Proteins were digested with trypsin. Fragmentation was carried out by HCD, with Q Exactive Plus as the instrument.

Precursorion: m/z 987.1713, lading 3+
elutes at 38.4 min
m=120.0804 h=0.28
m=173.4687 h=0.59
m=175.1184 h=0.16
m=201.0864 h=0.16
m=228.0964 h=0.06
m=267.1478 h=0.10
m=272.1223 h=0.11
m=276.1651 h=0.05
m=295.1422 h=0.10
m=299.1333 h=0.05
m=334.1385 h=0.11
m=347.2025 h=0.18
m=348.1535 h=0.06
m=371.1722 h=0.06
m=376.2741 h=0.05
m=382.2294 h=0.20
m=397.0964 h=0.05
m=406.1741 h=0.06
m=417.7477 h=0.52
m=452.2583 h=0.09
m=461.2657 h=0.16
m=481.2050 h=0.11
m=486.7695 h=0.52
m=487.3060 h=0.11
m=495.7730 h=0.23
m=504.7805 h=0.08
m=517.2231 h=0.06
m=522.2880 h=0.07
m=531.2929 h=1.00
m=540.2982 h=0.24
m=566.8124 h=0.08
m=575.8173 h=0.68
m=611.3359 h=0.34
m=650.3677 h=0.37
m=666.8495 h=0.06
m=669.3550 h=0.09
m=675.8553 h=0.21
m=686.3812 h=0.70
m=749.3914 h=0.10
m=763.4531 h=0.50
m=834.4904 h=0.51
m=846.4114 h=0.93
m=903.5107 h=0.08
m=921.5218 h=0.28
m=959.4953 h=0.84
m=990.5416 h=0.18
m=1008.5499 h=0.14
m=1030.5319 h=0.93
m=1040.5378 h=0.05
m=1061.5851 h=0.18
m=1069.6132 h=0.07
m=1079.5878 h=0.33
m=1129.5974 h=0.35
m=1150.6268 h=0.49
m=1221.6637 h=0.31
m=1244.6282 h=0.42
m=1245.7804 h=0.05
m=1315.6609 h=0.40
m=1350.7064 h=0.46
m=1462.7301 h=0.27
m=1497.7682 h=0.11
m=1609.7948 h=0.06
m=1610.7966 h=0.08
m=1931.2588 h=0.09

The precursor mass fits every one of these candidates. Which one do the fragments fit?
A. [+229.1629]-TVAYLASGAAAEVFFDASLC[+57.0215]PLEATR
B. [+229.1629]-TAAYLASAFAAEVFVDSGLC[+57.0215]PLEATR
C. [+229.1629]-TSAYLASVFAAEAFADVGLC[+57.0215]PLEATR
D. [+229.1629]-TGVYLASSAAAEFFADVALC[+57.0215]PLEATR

[+229.1629]-TGVYLASSAAAEFFADVALC[+57.0215]PLEATR, listed as D. The b and y ions that match come to 6 for A, 6 for B, 6 for C and 23 for D.

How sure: very high, 99%
Fragment annotation: F immonium at 120.0804, y1 at 175.1184, internal AE at 201.0864, internal FF-CO at 267.1478, internal AAE at 272.1223, y2 at 276.1651, internal FF at 295.1422, internal FAD at 334.1385, y3 at 347.2025, internal AEF at 348.1535, internal LC[+57.0215]P at 371.1722, internal FFAD at 481.2050, b3 at 487.3060, b4 at 650.3677, y6-NH3 at 669.3550, y6 at 686.3812, b5 at 763.4531, b6 at 834.4904, y7 at 846.4114, b7-H2O at 903.5107, b7 at 921.5218, y8 at 959.4953, b8-H2O at 990.5416, b8 at 1008.5499, y9 at 1030.5319, b9-H2O at 1061.5851, b9 at 1079.5878, y10 at 1129.5974, b10 at 1150.6268, b11 at 1221.6637, y11 at 1244.6282, y12 at 1315.6609, b12 at 1350.7064, y13 at 1462.7301, b13 at 1497.7682, y14 at 1609.7948, y14 iso1 at 1610.7966